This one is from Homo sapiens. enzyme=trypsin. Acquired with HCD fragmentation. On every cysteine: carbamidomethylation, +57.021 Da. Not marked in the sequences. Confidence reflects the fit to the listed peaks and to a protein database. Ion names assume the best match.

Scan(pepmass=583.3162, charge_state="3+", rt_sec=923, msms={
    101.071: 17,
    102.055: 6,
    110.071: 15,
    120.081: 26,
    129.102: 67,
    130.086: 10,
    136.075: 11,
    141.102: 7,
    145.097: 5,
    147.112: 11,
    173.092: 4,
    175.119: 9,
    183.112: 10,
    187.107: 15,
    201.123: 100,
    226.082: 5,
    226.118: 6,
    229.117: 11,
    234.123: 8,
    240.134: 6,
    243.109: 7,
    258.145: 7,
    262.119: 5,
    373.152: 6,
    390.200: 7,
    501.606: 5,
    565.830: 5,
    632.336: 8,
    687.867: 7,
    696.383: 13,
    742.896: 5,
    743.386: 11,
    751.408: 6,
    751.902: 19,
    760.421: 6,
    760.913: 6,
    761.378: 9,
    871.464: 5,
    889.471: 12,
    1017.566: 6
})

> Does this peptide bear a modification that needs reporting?
No modification to report.

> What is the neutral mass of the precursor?
From (m/z − 1.00728) × 3 we get 1746.927 Da.

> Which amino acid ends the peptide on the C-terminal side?
Lysine (K).

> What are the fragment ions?
201.123 → a2
129.102 → y1-H2O
120.081 → F immonium
751.902 → y12-NH3++
101.071 → Q immonium
696.383 → y11++
889.471 → y7
147.112 → y1
229.117 → b2
130.086 → y1-NH3
761.378 → y6
632.336 → y5
234.123 → int NF-CO
390.200 → y3
687.867 → y11-NH3++
258.145 → y2-H2O
243.109 → int QN
760.421 → y12++
1017.566 → y8
102.055 → E immonium
751.408 → y12-H2O++
262.119 → int NF
565.830 → y9++
871.464 → y7-H2O

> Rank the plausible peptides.
DLQNFLKKENKNEK - 99%

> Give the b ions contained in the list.
b2.